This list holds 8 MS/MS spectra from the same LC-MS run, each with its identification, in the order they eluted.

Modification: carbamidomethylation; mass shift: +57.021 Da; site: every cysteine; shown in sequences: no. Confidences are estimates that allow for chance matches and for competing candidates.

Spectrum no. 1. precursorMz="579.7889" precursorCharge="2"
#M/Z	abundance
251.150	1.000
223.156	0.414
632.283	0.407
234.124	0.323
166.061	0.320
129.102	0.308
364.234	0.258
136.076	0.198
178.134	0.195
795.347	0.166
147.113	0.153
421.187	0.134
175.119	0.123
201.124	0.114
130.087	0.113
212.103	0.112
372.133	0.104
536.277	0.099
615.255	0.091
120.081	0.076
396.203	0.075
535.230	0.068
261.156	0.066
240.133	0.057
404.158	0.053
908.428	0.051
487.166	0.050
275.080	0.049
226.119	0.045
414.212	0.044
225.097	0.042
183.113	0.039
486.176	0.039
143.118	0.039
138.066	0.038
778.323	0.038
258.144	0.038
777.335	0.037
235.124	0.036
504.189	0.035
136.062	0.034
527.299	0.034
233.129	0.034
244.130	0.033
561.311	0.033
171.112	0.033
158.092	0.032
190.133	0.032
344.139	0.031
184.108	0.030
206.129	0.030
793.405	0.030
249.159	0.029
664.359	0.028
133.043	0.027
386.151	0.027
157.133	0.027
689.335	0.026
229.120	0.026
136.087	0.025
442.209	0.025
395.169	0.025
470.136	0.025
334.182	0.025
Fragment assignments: [(147.113, "y1"), (261.156, "y2"), (421.187, "y3"), (535.230, "y4"), (632.283, "y5"), (795.347, "y6"), (908.428, "y7"), (251.150, "b2"), (364.234, "b3"), (527.299, "b4"), (129.102, "y1-18"), (130.087, "y1-17"), (244.130, "y2-17"), (404.158, "y3-17"), (615.255, "y5-17"), (778.323, "y6-17"), (223.156, "a2"), (184.108, "PN-28 internal"), (212.103, "PN internal"), (275.080, "NC internal"), (372.133, "PNC internal"), (414.212, "HIY internal"), (486.176, "PNCN internal"), (133.043, "imm. C(cam)"), (136.076, "imm. Y")]
Ranking:
#1 LHIYPNCNK	almost certain
Theoretical neutral mass: 1157.5652 Da; Backbone bonds with an ion: 7 of 8; Species: Proteus mirabilis

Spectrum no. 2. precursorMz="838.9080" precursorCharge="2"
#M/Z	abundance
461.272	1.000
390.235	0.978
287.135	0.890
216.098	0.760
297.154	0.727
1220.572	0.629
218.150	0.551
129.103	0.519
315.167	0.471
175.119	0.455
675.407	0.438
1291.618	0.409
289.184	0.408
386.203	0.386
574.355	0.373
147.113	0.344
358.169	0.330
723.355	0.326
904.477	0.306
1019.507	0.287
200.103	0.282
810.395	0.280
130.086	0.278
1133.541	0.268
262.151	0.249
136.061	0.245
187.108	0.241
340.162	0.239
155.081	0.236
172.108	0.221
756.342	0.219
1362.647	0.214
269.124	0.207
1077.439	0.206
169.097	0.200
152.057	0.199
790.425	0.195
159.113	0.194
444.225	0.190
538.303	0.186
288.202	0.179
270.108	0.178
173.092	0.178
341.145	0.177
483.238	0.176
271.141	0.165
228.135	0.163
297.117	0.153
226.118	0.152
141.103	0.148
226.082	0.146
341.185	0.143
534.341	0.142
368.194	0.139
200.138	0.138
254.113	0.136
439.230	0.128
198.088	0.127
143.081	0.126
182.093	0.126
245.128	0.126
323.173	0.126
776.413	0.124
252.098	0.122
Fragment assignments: [(147.113, "y1"), (218.150, "y2"), (289.184, "y3"), (390.235, "y4"), (461.272, "y5"), (574.355, "y6"), (675.407, "y7"), (790.425, "y8"), (904.477, "y9"), (1019.507, "y10"), (1133.541, "y11"), (1220.572, "y12"), (1291.618, "y13"), (1362.647, "y14"), (187.108, "b2"), (315.167, "b3"), (386.203, "b4"), (129.103, "y1-18"), (130.086, "y1-17"), (200.138, "y2-18"), (444.225, "y9-17^2+"), (169.097, "b2-18"), (297.154, "b3-18"), (368.194, "b4-18"), (439.230, "b5-18"), (159.113, "a2"), (143.081, "AA internal"), (155.081, "AT-18 internal"), (172.108, "QA-28 internal"), (173.092, "AT internal"), (198.088, "SQ-18 internal"), (200.103, "QA internal"), (216.098, "SQ internal"), (269.124, "SQA-18 internal"), (271.141, "QAA internal"), (287.135, "SQA internal"), (358.169, "SQAA internal")]
Ranking:
#1 VSQAASNDNDTLATAAK	almost certain
Theoretical neutral mass: 1675.8013 Da; Backbone bonds with an ion: 15 of 16; Species: Proteus mirabilis

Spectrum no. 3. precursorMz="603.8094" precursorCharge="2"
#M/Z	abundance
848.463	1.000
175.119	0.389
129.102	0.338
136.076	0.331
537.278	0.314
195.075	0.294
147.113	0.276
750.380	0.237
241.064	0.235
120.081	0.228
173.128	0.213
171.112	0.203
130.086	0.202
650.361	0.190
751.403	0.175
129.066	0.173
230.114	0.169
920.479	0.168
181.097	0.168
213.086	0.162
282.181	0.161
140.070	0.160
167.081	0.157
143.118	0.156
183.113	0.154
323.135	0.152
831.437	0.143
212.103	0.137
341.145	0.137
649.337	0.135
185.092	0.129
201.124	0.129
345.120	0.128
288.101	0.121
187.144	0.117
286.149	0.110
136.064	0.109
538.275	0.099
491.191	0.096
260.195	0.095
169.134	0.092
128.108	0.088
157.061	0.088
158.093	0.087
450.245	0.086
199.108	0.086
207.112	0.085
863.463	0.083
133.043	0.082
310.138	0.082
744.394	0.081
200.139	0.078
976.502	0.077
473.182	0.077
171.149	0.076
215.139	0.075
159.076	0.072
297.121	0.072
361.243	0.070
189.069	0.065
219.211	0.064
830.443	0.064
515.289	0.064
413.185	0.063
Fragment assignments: [(175.119, "y1"), (450.245, "y3"), (537.278, "y4"), (650.361, "y5"), (751.403, "y6"), (848.463, "y7"), (158.093, "y1-17"), (286.149, "y2-17"), (830.443, "y7-18"), (831.437, "y7-17"), (213.086, "b2-18"), (341.145, "b3-18"), (120.081, "imm. F")]
Ranking:
#1 ETQPTLSFQR	almost certain
Theoretical neutral mass: 1205.6041 Da; Backbone bonds with an ion: 6 of 9; Species: Proteus mirabilis

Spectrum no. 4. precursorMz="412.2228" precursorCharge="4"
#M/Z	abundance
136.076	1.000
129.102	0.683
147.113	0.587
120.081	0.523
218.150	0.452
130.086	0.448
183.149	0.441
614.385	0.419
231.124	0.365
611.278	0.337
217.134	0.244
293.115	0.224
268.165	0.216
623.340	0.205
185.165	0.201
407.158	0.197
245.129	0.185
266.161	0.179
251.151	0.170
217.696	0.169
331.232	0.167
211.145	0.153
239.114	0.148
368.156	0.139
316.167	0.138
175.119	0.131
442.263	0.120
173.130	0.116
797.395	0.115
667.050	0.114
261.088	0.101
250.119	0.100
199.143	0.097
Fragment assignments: [(147.113, "y1"), (218.150, "y2"), (331.232, "y3"), (623.340, "y5"), (266.161, "b2"), (129.102, "y1-18"), (130.086, "y1-17"), (442.263, "y4-18"), (217.134, "PF-28 internal"), (245.129, "PF internal"), (293.115, "YE internal"), (316.167, "PFA internal"), (407.158, "NYE internal"), (120.081, "imm. F"), (136.076, "imm. Y")]
Ranking:
#1 KHPFAQSLNYEIAK	highly likely
Theoretical neutral mass: 1644.8624 Da; Backbone bonds with an ion: 5 of 13; Species: Proteus mirabilis

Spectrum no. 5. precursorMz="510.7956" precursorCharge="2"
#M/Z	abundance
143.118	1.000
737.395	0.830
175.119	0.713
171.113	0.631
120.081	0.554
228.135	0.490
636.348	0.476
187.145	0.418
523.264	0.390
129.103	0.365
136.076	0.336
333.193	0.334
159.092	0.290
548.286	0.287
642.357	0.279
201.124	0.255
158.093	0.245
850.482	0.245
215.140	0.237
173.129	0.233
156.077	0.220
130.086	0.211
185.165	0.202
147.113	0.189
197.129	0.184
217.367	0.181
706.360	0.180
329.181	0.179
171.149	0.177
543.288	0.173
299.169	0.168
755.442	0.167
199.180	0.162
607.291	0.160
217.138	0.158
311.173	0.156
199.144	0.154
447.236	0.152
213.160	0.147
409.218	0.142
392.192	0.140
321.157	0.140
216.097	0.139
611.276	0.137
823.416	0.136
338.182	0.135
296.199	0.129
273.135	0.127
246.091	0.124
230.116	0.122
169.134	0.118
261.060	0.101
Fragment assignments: [(175.119, "y1"), (338.182, "y2"), (409.218, "y3"), (523.264, "y4"), (636.348, "y5"), (737.395, "y6"), (850.482, "y7"), (171.113, "b2"), (158.093, "y1-17"), (321.157, "y2-17"), (392.192, "y3-17"), (143.118, "a2"), (299.169, "LNA internal"), (311.173, "TLN-18 internal"), (329.181, "TLN internal"), (136.076, "imm. Y")]
Ranking:
#1 GLITLNAYR	almost certain
Theoretical neutral mass: 1019.5764 Da; Backbone bonds with an ion: 7 of 8; Species: Proteus mirabilis

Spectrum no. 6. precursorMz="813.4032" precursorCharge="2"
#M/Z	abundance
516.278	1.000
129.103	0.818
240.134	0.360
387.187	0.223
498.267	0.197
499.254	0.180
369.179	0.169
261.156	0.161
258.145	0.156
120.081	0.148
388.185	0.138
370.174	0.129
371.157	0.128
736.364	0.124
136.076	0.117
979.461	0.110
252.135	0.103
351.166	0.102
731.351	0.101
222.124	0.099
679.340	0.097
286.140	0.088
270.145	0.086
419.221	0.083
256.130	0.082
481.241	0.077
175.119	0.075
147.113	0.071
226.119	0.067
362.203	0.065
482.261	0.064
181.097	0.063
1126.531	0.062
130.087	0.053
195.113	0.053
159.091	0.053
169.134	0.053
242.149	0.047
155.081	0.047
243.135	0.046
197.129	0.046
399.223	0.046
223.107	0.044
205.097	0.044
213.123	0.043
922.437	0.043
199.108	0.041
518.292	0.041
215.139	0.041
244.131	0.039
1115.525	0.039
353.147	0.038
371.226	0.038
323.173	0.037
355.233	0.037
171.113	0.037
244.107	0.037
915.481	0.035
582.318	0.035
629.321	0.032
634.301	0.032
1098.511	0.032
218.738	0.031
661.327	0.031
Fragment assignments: [(147.113, "y1"), (261.156, "y2"), (362.203, "y3"), (419.221, "y4"), (516.278, "y5"), (679.340, "y6"), (736.364, "y7"), (922.437, "y8"), (979.461, "y9"), (1126.531, "y10"), (258.145, "b2"), (387.187, "b3"), (129.103, "y1-18"), (130.087, "y1-17"), (244.131, "y2-17"), (498.267, "y5-18"), (499.254, "y5-17"), (661.327, "y6-18"), (240.134, "b2-18"), (369.179, "b3-18"), (482.261, "b4-18"), (731.351, "b13-18^2+"), (155.081, "PG internal"), (205.097, "FG internal"), (215.139, "EL-28 internal"), (243.135, "EL internal"), (244.107, "GW internal"), (256.130, "PGT internal"), (370.174, "PGTN internal"), (371.226, "KEL internal"), (120.081, "imm. F"), (136.076, "imm. Y"), (159.091, "imm. W")]
Ranking:
#1 EKELFGWGYPGTNK	almost certain
Theoretical neutral mass: 1624.7886 Da; Backbone bonds with an ion: 12 of 13; Species: Proteus mirabilis

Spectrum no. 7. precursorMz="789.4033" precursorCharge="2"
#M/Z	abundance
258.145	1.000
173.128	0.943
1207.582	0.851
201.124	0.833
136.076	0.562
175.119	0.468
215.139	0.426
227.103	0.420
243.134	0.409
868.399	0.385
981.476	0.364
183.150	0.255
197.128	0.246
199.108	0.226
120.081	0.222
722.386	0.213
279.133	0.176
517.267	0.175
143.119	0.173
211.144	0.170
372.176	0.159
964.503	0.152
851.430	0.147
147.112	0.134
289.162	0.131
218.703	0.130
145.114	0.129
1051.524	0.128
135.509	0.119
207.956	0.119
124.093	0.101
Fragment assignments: [(175.119, "y1"), (289.162, "y2"), (868.399, "y7"), (981.476, "y8"), (1207.582, "y10"), (201.124, "b2"), (258.145, "b3"), (173.128, "a2"), (183.150, "LP-28 internal"), (199.108, "PE-28 internal"), (211.144, "LP internal"), (215.139, "EL-28 internal"), (227.103, "PE internal"), (243.134, "EL internal"), (136.076, "imm. Y")]
Ranking:
#1 SLGLPELGYMVENR	almost certain
Theoretical neutral mass: 1576.7919 Da; Backbone bonds with an ion: 7 of 13; Species: Proteus mirabilis

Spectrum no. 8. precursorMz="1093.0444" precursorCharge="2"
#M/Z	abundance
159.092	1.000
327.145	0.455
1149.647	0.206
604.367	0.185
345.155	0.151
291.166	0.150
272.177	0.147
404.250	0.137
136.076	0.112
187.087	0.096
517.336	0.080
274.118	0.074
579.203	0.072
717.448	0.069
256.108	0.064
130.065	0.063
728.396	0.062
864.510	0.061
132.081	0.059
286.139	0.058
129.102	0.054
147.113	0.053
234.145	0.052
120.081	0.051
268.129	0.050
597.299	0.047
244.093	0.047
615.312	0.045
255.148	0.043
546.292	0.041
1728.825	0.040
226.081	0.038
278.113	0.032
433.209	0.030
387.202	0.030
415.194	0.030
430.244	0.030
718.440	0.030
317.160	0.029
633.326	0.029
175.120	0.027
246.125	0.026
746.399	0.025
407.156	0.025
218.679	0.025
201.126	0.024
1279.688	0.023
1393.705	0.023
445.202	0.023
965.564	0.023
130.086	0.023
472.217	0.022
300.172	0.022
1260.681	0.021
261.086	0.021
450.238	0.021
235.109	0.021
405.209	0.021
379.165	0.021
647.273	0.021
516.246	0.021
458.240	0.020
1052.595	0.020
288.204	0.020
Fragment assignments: [(147.113, "y1"), (234.145, "y2"), (291.166, "y3"), (404.250, "y4"), (517.336, "y5"), (604.367, "y6"), (717.448, "y7"), (864.510, "y8"), (965.564, "y9"), (1052.595, "y10"), (1149.647, "y11"), (345.155, "b3"), (458.240, "b4"), (129.102, "y1-18"), (130.086, "y1-17"), (1260.681, "y12-18"), (327.145, "b3-18"), (317.160, "a3"), (430.244, "a4"), (226.081, "NE-18 internal"), (244.093, "NE internal"), (246.125, "SW-28 internal"), (256.108, "SW-18 internal"), (272.177, "WI-28 internal"), (274.118, "SW internal"), (278.113, "YN internal"), (286.139, "IGD internal"), (300.172, "WI internal"), (387.202, "SWI internal"), (407.156, "YNE internal"), (433.209, "PSTF internal"), (472.217, "WIGD internal"), (546.292, "PSTFL internal"), (633.326, "PSTFLS internal"), (120.081, "imm. F"), (136.076, "imm. Y"), (159.092, "imm. W")]
Ranking:
#1 ASWIGDYNEPSTFLSLLGSK	almost certain
Theoretical neutral mass: 2184.0739 Da; Backbone bonds with an ion: 13 of 19; Species: Proteus mirabilis

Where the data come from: The study's record names Candida albicans and Proteus mirabilis HI4320. The sample: strain: HI4320; medium: KBM cell culture medium; treatment: none (unconditioned medium); time: 5 h. The proteins had been digested by trypsin. MS/MS acquired on Q Exactive HF.